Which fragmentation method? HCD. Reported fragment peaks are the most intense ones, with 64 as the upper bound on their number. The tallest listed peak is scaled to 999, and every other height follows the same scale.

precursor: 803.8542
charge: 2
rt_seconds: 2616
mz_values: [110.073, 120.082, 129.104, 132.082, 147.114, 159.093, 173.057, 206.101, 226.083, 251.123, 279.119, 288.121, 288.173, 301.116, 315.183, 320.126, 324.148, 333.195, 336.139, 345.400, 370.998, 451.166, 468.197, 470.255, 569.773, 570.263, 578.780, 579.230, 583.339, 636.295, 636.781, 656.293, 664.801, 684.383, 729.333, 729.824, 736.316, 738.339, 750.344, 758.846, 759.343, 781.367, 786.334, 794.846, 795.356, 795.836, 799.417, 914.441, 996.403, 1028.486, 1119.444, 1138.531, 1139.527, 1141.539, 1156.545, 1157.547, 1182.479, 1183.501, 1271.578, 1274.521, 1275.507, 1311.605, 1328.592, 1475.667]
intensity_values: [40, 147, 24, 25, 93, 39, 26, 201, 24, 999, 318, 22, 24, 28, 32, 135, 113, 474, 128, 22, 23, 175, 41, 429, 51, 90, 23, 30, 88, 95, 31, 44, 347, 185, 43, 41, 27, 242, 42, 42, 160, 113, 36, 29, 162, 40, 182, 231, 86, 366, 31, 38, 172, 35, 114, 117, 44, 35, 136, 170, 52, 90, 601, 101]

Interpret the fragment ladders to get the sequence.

The precursor's neutral mass is 1605.694 Da, given m/z 803.8542 and charge 2+.

y series, reading in from the C-terminus, initial value water plus a proton (19.018):
y1 147.114: +128.096 = K
y2 333.195: +186.081 = W
y3 470.255: +137.060 = H
y4 583.339: +113.084 = L/I
y5 684.383: +101.044 = T
y6 799.417: +115.034 = D
y7 914.441: +115.024 = D
y8 1028.486: +114.045 = N
y9 1156.545: +128.059 = Q
y10 1271.578: +115.033 = D
y11 1328.592: +57.014 = G
y12 1475.667: +147.075 = F
MH+ - last y ion: 131.03 = M

b ions read from the N-terminal end; the starting point is a proton (1.007):
b2 279.119: +278.112 = a mass that would fit F + M
b3 336.139: +57.020 = G
b4 451.166: +115.027 = D
b5 579.230: +128.064 = Q
b(n) 1274.521: +695.291 = an open gap
Final b -> MH+ less water: 314.17 = a mass that would fit K + W

The peptide matched here is MFGDQNDDTLHWK; its mass is calculated as 1605.688 Da. The steps do not tell L from I, so the letters chosen there are not shown by the ladders.

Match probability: 99%
Assignments: 110.073 H immonium, 120.082 F immonium, 129.104 y1-H2O, 147.114 y1, 159.093 W immonium, 173.057 internal GD, 251.123 a2, 279.119 b2, 301.116 internal GDQ, 315.183 y2-H2O, 320.126 internal FGD, 324.148 internal HW, 333.195 y2, 336.139 b3, 451.166 b4, 470.255 y3, 569.773 y9-H2O++, 570.263 y9-NH3++, 578.780 y9++, 579.230 b5, 583.339 y4, 636.295 y10++, 656.293 y11-NH3++, 664.801 y11++, 684.383 y5, 729.333 y12-H2O++, 729.824 y12-NH3++, 738.339 y12++, 794.846 parent-H2O++, 799.417 y6, 914.441 y7, 1028.486 y8, 1119.444 b10-H2O, 1138.531 y9-H2O, 1139.527 y9-NH3, 1156.545 y9, 1157.547 y9 M+1, 1271.578 y10, 1274.521 b11, 1328.592 y11, 1475.667 y12